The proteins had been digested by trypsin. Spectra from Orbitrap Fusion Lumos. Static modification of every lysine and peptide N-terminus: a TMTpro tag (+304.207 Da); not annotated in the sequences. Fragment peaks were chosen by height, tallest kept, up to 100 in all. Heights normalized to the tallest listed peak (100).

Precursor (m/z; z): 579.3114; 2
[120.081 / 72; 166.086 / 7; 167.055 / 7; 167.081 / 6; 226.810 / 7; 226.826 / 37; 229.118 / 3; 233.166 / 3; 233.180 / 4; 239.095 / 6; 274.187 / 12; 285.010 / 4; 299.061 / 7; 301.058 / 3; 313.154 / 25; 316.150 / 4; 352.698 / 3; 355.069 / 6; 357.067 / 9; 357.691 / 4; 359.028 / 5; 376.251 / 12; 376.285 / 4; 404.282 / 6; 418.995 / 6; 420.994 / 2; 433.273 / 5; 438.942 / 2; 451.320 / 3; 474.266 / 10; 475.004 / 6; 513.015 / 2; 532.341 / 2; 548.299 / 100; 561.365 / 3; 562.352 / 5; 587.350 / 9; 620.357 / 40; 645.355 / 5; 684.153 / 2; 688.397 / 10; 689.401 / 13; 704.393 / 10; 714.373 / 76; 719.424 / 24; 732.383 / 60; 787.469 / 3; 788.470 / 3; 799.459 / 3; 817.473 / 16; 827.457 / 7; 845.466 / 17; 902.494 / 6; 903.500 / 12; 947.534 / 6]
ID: AGDPSLFF, 0.99
Modified residues: only the fixed ones
Molecular formula: C49[13C]7H81N9[15N]2O15
Theoretical neutral mass: 1156.6089 Da
Precursor error: -0.6 ppm
Share of listed intensity explained: 57%
Bond coverage: 7 of 7
Order taken from the database: none
Annotation: 166.086 -> y1; 313.154 -> y2; 376.251 -> b1; 433.273 -> b2; 548.299 -> b3; 645.355 -> b4; 732.383 -> b5; 845.466 -> b6; 714.373 -> b5-18; 827.457 -> b6-18; 704.393 -> a5; 817.473 -> a6; 120.081 -> immonium F
Likely co-fragmented peptide: VTDVIDVTIAEVR/3 at m/z 578.67, with 274.187 -> y2; 474.266 -> y4; 587.350 -> y5; 620.357 -> b3; 688.397 -> y6; 719.424 -> b4; 787.469 -> y7; 902.494 -> y8; 947.534 -> b6